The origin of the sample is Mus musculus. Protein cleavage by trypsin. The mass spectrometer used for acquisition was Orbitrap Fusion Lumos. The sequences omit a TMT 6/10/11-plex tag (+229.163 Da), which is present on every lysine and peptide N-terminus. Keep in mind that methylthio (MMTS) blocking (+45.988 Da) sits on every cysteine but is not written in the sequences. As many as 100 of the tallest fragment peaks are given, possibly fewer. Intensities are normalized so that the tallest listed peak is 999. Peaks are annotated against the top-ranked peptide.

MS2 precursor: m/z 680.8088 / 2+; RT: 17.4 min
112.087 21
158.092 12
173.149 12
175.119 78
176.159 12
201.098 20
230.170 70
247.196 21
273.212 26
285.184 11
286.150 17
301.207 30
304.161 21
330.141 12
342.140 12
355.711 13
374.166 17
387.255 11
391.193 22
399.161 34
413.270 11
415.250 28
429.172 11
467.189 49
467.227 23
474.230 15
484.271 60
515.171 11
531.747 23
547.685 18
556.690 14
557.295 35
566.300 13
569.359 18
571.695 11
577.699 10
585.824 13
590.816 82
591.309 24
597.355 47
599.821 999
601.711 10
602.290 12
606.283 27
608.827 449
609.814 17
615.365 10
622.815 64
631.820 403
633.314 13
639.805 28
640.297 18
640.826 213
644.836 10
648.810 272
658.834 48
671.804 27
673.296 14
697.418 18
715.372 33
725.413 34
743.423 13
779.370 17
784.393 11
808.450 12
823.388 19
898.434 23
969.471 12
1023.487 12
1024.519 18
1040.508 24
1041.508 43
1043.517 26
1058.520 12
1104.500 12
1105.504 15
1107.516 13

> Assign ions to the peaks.
112.087 is immonium R-NH3; 158.092 is y1-NH3; 175.119 is y1; 230.170 is intact tag; 273.212 is a1; 286.150 is y2-H2O; 301.207 is b1; 304.161 is y2; 374.166 is y3-NH3; 387.255 is a2; 391.193 is y3; 415.250 is b2; 474.230 is y4-CH4SO; 484.271 is b3-H3PO4; 597.355 is b4-H3PO4; 602.290 is y5-CH4SO; 631.820 is prec-H3PO4++; 648.810 is prec-CH4SO++; 671.804 is prec-H2O++; 715.372 is y6-CH4SO; 725.413 is b5-H3PO4; 779.370 is y6; 823.388 is b5

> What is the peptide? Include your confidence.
{"ANS[+79.9663]LQM[+15.9949]SER": "99%"}

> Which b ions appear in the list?
b1, b2 and b5.

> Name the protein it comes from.
Nebulin (Neb, A0A571BF58), residues 4166 to 4174.